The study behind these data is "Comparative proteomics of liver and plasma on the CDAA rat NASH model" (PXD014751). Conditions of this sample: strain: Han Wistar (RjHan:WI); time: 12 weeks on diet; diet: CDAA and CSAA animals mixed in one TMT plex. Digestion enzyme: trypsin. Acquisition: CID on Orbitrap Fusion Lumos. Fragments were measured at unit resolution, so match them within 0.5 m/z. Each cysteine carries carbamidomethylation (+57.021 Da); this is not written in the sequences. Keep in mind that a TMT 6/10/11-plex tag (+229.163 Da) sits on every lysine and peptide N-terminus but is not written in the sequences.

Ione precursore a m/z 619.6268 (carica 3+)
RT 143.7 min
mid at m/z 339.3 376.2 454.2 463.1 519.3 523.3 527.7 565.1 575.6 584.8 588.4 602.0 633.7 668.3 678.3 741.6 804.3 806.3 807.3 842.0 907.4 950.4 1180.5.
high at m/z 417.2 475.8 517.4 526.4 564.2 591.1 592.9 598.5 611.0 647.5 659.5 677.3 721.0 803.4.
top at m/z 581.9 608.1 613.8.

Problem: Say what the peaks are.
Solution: 417.2 [y3], 564.2 [y4], 677.3 [y5], 339.3 [y5++], 806.3 [y6], 907.4 [y7], 454.2 [y7++], 527.7 [y8++], 803.4 [b5], 950.4 [b6], 475.8 [b6++], 526.4 [b7++], 1180.5 [b8], 591.1 [b8++], 647.5 [b9++], 721.0 [b10++], 842.0 [b12++], 581.9 [b8-H2O++], 517.4 [b7-H2O++ or a3], 613.8 [parent-H2O+++], 565.1 [y4 M+1], 678.3 [y5 M+1], 804.3 [b5 M+1]

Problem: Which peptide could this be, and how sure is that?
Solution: MSPEEFTEIM[Oxidation]NQR (prob. 99%)

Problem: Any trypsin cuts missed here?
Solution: Missed cleavages: none.

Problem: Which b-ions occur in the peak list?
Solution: b5, b6, b7, b8, b9, b10 and b12.

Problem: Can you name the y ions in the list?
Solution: y3, y4, y5, y6, y7 and y8.